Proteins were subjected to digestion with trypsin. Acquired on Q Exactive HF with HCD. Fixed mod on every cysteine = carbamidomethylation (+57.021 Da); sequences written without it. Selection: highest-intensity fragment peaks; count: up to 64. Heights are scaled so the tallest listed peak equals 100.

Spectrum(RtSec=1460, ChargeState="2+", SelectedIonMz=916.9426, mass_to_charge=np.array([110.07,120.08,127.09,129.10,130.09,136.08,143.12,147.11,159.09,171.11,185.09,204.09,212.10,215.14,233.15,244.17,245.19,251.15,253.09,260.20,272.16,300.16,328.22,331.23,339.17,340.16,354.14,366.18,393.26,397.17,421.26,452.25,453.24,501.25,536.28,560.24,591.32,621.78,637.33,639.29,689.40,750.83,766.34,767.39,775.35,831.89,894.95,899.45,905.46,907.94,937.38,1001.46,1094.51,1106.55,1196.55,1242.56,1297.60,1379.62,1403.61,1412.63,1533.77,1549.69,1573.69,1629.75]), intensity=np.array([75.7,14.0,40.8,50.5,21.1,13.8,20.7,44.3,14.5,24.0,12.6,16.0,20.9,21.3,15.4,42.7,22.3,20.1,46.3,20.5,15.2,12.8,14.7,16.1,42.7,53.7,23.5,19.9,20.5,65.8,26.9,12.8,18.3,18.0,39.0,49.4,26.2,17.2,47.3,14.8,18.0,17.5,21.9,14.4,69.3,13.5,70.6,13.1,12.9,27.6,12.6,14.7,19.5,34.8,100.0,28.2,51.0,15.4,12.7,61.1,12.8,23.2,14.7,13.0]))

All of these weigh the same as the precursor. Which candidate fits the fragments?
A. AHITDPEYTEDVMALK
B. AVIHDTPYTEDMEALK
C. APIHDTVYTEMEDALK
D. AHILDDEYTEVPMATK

Choice B (AVIHDTPYTEDMEALK). Matches (b and y ions) = 4 for A, 17 for B, 4 for C and 1 for D.

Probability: 0.99
Peaks accounted for:
ion	m/z
y1	147.11
y2	260.20
y3	331.23
y5	591.32
y10	1196.55
y11	1297.60
y12	1412.63
y13	1549.69
y13^2	775.35
y14^2	831.89
b2	171.11
b4	421.26
b5	536.28
b6	637.33
b11	1242.56
b11^2	621.78
b14	1573.69
y1-H2O	129.10
y1-NH3	130.09
y13-H2O^2	766.34
a2	143.12
a4	393.26
parent-H2O^2	907.94
internal IH	251.15
internal HD	253.09
internal HDT	354.14
internal IHD	366.18
H immonium	110.07
Y immonium	136.08